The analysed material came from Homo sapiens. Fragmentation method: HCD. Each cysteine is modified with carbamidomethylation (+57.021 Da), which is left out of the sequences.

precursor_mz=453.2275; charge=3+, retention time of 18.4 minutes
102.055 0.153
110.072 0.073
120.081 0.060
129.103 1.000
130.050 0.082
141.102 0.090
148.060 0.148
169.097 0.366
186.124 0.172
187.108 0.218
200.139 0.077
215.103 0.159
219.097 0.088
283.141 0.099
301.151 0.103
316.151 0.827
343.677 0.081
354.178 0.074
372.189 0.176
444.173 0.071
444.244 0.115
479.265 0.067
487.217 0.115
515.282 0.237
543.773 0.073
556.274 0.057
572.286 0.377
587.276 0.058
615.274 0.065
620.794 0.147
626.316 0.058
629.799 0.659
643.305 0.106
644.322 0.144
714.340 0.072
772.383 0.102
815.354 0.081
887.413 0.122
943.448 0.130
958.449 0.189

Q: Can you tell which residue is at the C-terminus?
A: Glutamate (E).

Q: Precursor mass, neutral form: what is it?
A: Take the m/z, subtract 1.00728, multiply what remains by 3, and you get 1356.661 Da.

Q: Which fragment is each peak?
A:
ion	m/z
y1 +E	148.060
y2 +A	219.097
y3 +P	316.151
y4 +K	444.244
y5 +A	515.282
y6 +E	644.322
y8 +GA	772.383
y9 +D	887.413
y10 +A	958.449
y11++ +K	543.773
y12++ +G	572.286
y13++ +D	629.799
b2 +VD	215.103
b7	643.305
b8 +A	714.340
y1-H2O	130.050
y6-H2O	626.316
y13-H2O++	620.794
a2	187.108
internal-PA-CO	141.102
internal-PA	169.097
internal-GK	186.124
internal-KA	200.139
internal-DGK	301.151
internal-DGKA	372.189
imm E	102.055

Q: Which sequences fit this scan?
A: VDGKADGAEAKPAE
Confidence: high, 99%
Next best: none found

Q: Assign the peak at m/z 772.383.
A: m/z 772.383 is assigned as y8, that is, the last 8 residues (GAEAKPAE), charge 1+.

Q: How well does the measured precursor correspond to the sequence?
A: Calc. m/z 453.2247, error +6.3 ppm.